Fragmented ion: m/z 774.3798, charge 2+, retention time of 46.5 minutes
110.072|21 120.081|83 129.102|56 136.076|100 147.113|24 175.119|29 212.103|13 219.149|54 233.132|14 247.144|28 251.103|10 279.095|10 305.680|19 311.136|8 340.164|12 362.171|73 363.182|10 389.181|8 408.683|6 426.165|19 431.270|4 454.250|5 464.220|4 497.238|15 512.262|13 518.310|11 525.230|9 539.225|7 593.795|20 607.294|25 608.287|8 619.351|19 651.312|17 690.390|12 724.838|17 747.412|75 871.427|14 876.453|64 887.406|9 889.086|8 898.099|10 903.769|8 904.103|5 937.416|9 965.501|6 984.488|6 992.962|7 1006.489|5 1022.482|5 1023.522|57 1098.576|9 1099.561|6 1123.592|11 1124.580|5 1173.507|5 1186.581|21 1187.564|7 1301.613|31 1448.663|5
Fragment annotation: 147.113 = y1 +K, 431.270 = y3 +QR, 518.310 = y4 +S, 619.351 = y5 +T, 690.390 = y6 +A, 747.412 = y7 +G, 876.453 = y8 +E, 1023.522 = y9 +F, 512.262 = y9++, 1186.581 = y10 +Y, 593.795 = y10++, 1301.613 = y11 +D, 651.312 = y11++, 1448.663 = y12 +F, 724.838 = y12++, 247.144 = b2 +VF, 362.171 = b3 +D, 525.230 = b4 +Y, 129.102 = y1-H2O, 1006.489 = y9-NH3, 219.149 = a2, 497.238 = a4, 251.103 = internal-DY-CO, 279.095 = internal-DY, 311.136 = internal-YF, 426.165 = internal-FDY, 120.081 = imm(F), 136.076 = imm(Y)
Possible peptides:
#1 VFDYFEGATSQRK | 99%
Modifications: none
Chemical formula: C70H102N18O22
Matched intensity: 73%
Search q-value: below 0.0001
Protein: SR-related and CTD-associated factor 8 (Scaf8, Q6DID3)
Species: Mus musculus
Precursor neutral mass: 1546.745 Da
Order taken from the database: Q11-R12

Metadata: The sample was prepared from Mus musculus. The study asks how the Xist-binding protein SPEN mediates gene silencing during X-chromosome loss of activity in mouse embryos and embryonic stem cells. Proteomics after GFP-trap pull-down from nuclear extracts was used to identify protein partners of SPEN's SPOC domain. Proteins were proteolysed with trypsin. Instrument: Q Exactive HF-X (fragmentation by HCD).